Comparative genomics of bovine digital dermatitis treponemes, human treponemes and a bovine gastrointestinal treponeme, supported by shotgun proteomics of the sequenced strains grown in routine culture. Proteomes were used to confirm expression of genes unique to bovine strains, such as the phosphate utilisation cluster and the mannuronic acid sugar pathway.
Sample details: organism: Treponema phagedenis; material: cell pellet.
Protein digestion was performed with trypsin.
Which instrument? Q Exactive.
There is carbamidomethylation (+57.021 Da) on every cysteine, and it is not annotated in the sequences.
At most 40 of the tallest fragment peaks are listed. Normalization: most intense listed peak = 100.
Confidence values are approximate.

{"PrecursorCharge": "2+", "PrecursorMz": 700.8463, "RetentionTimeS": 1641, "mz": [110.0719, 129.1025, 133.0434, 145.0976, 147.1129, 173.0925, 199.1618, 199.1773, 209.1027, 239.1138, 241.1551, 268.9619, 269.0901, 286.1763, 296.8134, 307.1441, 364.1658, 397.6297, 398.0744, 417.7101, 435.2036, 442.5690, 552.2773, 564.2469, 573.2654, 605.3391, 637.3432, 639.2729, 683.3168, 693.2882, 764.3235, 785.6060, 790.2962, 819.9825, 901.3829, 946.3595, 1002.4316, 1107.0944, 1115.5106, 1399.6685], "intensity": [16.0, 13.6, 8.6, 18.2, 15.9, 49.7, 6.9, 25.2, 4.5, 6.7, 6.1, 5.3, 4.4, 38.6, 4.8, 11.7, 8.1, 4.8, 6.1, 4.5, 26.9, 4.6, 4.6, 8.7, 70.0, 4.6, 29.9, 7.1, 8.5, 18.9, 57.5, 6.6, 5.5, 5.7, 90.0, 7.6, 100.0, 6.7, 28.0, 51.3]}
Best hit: TALLTHAEEAGCK
Assignment confidence: 0.99
Other possibilities: none close
PTMs: only the fixed ones | Formula: C58H97N17O21S | Monoisotopic mass: 1399.6766 Da | Precursor mass error: +1.1 ppm | Matched intensity: 65% | Bonds covered: 11 of 12 | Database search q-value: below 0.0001 | Neutral mass: 1399.678 Da | Residues whose order the peaks leave open: T1-A2
Explained peaks:
147.1129 y1
307.1441 y2
364.1658 y3
435.2036 y4
564.2469 y5
693.2882 y6
764.3235 y7
901.3829 y8
1002.4316 y9
1115.5106 y10
173.0925 b2
286.1763 b3
129.1025 y1-H2O
145.0976 a2
209.1027 HA internal
239.1138 TH internal
110.0719 H immonium
133.0434 C(cam) immonium